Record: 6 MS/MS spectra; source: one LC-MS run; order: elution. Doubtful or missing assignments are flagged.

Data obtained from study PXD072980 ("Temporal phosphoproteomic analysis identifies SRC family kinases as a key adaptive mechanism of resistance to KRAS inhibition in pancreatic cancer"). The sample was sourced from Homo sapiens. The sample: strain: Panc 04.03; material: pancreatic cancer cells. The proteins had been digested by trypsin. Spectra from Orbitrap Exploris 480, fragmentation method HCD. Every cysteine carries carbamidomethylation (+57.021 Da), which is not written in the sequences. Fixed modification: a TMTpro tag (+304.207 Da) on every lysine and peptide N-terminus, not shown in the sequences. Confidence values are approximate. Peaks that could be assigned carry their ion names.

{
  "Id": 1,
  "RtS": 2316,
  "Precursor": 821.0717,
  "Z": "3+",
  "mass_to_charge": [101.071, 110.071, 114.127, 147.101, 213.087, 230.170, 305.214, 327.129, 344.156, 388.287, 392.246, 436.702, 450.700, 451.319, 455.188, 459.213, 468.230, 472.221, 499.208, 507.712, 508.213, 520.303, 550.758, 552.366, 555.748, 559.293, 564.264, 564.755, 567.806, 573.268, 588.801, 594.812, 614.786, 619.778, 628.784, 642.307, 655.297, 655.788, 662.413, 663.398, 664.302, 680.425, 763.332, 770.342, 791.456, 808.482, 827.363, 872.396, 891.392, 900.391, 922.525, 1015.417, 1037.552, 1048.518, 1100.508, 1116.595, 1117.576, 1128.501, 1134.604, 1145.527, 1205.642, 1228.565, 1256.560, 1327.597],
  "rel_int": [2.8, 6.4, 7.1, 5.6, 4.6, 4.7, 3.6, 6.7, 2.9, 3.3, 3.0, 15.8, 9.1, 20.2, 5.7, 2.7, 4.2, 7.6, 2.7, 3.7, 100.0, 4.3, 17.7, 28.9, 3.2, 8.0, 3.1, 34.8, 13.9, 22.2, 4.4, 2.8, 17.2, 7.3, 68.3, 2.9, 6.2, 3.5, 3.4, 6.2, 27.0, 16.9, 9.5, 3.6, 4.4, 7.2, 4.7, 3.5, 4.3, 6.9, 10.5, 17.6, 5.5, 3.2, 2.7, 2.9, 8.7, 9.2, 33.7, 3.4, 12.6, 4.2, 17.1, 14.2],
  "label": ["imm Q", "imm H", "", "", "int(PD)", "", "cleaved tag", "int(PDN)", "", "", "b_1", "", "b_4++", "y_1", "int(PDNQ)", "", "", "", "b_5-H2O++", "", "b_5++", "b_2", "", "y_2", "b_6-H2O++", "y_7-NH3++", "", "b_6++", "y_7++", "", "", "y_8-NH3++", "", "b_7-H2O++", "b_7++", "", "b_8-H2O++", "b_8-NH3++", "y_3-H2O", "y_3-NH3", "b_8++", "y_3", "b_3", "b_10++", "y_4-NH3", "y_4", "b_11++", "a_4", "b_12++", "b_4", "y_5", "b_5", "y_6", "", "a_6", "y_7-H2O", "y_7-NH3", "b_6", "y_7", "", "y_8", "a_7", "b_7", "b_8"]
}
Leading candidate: SQY[+79.9663]HDLQAPDNQQTK, probability 99%
Formula: C90[13C]14H164N25[15N]4O37P
Intensity explained: 82%
Bond coverage: 14 of 14
Protein match: SH2 domain-containing protein 4A (SH2D4A, Q9H788)
Location: 129-143
Measured neutral mass: 2460.193 Da
Stretches of unproven order: none

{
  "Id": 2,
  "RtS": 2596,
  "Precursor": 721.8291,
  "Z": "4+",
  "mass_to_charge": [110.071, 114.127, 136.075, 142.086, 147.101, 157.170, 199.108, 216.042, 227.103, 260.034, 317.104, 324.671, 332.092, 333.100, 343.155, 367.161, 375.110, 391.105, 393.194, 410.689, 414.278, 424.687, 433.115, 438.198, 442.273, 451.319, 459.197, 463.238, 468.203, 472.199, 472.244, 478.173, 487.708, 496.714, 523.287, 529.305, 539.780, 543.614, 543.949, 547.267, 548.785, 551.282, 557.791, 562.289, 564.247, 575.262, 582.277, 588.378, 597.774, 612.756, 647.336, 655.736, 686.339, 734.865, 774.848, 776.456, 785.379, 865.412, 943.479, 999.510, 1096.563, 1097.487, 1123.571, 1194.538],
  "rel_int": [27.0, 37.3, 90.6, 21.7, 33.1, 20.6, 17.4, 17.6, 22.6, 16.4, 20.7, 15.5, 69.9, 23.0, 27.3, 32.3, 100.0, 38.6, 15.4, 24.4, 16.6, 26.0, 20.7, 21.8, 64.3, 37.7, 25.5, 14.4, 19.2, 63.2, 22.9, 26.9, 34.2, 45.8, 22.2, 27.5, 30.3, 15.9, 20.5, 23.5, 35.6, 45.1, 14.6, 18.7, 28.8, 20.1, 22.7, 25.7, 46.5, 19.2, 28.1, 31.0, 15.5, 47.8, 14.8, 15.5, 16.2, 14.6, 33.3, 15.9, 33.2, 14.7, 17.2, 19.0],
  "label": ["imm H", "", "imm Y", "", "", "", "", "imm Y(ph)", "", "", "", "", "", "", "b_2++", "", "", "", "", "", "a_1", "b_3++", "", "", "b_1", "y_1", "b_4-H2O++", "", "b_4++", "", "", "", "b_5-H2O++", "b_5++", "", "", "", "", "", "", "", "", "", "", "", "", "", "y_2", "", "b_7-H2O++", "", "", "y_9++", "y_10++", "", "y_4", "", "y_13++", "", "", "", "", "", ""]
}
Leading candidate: HY[+79.9663]YSGYSSSPEYSSESTHK, probability 65%; alternatively HYY[+79.9663]SGYSSSPEYSSESTHK, probability 35%
The peaks do not settle the modification site.
Protein match: Protein phosphatase 1 regulatory subunit 29 (ELFN2, Q5R3F8)
Location: 750-768
Measured neutral mass: 2883.287 Da

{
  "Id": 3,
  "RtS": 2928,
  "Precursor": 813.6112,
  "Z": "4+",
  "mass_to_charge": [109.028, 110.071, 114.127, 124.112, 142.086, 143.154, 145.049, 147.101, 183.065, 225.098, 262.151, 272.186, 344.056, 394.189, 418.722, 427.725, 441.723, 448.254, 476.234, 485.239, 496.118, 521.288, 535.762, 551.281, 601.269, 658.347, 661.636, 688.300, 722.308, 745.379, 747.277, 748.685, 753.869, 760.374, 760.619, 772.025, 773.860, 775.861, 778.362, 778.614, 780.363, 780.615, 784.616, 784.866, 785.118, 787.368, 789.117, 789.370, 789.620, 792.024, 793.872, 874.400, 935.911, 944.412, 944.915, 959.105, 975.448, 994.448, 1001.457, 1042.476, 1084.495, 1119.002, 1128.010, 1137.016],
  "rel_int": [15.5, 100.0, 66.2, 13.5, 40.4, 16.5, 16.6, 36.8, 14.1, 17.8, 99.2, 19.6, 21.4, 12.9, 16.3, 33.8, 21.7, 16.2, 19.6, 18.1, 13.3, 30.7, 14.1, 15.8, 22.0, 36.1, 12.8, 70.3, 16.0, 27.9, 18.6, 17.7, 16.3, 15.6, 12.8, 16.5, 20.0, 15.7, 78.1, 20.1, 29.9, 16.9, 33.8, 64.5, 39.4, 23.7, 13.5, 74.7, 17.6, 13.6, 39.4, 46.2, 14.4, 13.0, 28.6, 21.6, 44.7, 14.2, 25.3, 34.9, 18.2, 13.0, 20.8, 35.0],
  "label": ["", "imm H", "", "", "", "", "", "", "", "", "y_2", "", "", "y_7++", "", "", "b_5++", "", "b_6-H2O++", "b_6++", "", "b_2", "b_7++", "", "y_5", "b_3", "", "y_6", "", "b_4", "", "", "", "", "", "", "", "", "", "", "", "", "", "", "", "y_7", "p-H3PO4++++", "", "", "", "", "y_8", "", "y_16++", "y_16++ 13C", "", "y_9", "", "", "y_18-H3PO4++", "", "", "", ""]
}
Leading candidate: SEHSHSTT[+79.9663]LPRDY[+79.9663]STLTSVSSHDSR, probability 50%; alternatively SEHSHSTTLPRDY[+79.9663]S[+79.9663]TLTSVSSHDSR, probability 15%; alternatively SEHSHSTTLPRDY[+79.9663]ST[+79.9663]LTSVSSHDSR, probability 10%; alternatively SEHSHST[+79.9663]TLPRDY[+79.9663]STLTSVSSHDSR, probability 5%
The peaks do not settle the modification site.
Protein match: Integrin beta-4 (ITGB4, P16144)
Location: 1498-1522
Measured neutral mass: 3250.416 Da

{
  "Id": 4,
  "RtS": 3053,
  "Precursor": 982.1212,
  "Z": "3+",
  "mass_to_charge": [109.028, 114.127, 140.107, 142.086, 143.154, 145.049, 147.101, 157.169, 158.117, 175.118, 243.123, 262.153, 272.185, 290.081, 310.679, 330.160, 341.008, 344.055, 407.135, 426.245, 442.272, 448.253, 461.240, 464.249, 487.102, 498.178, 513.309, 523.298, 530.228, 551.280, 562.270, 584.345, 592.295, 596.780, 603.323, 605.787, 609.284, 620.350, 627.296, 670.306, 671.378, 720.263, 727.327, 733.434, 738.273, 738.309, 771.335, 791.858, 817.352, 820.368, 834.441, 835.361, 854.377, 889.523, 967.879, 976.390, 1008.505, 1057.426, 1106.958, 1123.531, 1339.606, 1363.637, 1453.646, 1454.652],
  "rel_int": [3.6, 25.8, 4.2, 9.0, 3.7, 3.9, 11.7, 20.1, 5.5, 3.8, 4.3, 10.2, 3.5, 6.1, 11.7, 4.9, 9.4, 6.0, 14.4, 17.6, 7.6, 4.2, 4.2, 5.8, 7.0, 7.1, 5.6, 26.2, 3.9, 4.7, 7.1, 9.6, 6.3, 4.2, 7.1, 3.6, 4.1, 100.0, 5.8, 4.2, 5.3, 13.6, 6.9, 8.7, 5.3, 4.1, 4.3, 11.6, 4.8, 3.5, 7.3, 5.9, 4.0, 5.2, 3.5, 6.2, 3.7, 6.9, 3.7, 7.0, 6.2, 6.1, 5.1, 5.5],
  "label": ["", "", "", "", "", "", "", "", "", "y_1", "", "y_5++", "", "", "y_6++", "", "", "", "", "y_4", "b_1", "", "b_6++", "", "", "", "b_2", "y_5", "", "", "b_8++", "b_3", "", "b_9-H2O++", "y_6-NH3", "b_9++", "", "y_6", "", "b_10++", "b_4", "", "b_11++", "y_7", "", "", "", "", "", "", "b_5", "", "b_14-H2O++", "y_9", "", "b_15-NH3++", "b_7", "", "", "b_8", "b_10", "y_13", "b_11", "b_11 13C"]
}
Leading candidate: HAASYSSDSENQGSY[+79.9663]SGVIPPPPGR, probability 75%; alternatively HAASYSSDSENQGS[+79.9663]YSGVIPPPPGR, probability 20%
The peaks do not settle the modification site.
Protein match: RalBP1-associated Eps domain-containing protein 1 (REPS1, Q96D71)
Location: 112-136
Measured neutral mass: 2943.342 Da

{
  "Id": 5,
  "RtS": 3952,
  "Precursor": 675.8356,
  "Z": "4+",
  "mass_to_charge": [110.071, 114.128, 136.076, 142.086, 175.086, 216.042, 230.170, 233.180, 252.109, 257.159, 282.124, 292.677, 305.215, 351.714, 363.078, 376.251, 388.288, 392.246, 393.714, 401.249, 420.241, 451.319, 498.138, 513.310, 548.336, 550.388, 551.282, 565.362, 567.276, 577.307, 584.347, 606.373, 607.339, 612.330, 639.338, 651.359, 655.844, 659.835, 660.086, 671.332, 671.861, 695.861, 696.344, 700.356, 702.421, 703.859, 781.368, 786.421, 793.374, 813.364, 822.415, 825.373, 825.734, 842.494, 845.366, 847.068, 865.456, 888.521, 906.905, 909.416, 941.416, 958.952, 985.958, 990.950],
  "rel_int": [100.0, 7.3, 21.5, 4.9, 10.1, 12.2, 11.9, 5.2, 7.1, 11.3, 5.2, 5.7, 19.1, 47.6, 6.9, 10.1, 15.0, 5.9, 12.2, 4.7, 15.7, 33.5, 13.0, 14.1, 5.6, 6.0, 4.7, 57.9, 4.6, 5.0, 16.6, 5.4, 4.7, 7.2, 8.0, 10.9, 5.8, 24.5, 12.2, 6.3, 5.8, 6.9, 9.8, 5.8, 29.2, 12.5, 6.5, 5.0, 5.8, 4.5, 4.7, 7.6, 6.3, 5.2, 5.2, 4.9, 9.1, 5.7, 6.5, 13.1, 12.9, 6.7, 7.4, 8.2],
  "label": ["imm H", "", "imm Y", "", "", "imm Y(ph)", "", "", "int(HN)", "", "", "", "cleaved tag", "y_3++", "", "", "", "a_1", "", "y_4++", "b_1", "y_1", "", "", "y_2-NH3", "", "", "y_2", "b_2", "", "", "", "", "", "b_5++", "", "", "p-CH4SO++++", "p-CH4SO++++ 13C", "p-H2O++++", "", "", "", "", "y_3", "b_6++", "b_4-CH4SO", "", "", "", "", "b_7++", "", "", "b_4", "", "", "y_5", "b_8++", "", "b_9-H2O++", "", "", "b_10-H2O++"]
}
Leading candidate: DM[+15.9949]YDKEY[+79.9663]YSVHNK, probability 85%; alternatively DM[+15.9949]YDKEYY[+79.9663]SVHNK, probability 10%
The peaks do not settle the modification site.
Formula: C99[13C]21H182N21[15N]6O38PS
Intensity explained: 62%
Bond coverage: 11 of 12
Protein match: Hepatocyte growth factor receptor (MET, P08581)
Location: 1228-1240
Measured neutral mass: 2699.313 Da
Stretches of unproven order: Y3-D4

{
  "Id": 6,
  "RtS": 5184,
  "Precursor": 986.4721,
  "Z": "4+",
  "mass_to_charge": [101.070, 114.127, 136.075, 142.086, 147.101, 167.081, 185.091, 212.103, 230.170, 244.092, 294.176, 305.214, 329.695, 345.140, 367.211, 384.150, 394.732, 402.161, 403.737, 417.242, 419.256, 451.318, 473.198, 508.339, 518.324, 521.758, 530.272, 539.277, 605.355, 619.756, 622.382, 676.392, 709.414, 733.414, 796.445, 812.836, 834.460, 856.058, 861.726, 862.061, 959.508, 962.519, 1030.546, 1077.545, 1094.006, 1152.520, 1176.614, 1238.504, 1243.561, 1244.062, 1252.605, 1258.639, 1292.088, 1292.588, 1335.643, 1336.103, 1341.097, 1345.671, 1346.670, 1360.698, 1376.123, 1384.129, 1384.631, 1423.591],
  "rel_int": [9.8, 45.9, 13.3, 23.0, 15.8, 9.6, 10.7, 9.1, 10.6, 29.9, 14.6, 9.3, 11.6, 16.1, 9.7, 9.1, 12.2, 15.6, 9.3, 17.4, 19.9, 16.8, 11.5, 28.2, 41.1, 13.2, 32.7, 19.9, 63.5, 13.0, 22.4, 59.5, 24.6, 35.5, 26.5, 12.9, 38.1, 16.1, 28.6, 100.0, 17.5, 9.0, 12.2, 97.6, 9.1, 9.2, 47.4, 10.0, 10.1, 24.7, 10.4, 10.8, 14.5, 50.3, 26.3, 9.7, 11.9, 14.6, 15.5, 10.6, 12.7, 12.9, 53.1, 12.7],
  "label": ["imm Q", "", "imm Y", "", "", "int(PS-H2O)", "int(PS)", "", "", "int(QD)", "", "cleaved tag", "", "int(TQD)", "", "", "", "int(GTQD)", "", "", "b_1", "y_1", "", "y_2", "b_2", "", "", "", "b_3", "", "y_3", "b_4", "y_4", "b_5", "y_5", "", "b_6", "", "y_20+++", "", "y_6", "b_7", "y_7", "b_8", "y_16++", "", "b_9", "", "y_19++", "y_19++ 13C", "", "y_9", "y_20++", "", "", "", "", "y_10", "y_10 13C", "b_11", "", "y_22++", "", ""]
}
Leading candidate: NVSAGTQDVPSPPSDY[+79.9663]VERVDSPMAYSSNGK, probability 95%
Formula: C153[13C]14H263N40[15N]4O61PS
Intensity explained: 57%
Bond coverage: 21 of 30
Protein match: Occludin (OCLN, Q16625)
Location: 300-330
Measured neutral mass: 3941.859 Da
Stretches of unproven order: P10-S11, P13-D15, Y16-D21, P23-M24